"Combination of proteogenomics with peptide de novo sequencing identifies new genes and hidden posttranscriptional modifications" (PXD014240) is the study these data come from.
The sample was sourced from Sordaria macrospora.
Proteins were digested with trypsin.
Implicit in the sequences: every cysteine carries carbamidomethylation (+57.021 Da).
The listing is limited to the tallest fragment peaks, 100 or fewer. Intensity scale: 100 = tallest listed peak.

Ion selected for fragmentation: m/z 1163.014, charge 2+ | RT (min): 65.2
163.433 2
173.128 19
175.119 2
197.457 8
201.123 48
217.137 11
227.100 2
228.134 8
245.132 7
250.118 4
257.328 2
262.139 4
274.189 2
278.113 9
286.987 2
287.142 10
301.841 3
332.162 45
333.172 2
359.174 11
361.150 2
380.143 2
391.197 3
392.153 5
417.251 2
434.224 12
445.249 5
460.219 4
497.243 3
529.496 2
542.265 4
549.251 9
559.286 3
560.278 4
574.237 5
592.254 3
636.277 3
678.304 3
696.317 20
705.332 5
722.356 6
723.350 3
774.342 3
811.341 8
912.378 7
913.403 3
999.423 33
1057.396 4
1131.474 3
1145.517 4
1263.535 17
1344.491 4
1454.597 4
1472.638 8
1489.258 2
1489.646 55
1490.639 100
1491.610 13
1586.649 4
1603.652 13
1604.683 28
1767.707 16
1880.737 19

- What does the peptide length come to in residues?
  It contains 20 residues.

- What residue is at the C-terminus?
  Lysine (K).

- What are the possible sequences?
  - TVMINYNPETYSTDFDTADK	0.99

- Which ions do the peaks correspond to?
  - 173.128: a2+
- 201.123: b2+
- 217.137: internal MI-CO
- 227.100: internal PE
- 228.134: internal IN
- 245.132: internal MI
- 250.118: internal NY-CO
- 262.139: y2+
- 278.113: internal NY
- 332.162: b3+
- 333.172: y3+
- 359.174: internal MIN
- 391.197: internal INY
- 392.153: internal NYN
- 417.251: a4+
- 434.224: y4+
- 445.249: b4+
- 542.265: b5-NH3+
- 549.251: y5+
- 559.286: b5+
- 678.304: y6-H2O+
- 696.317: y6+
- 705.332: b6-NH3+
- 722.356: b6+
- 811.341: y7+
- 912.378: y8+
- 999.423: y9+
- 1145.517: b10-H2O+
- 1263.535: y11+
- 1489.646: y13+
- 1490.639: y13+ 13C
- 1586.649: y14-NH3+
- 1603.652: y14+

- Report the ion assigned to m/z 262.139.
  It is y2+ at m/z 262.139: the last 2 residues (DK), charge 1+.

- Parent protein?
  Carbamoyl phosphate synthase arginine-specific large chain, mitochondrial (SMACR_04331, A0A8S9A1H8), residues 633 to 652.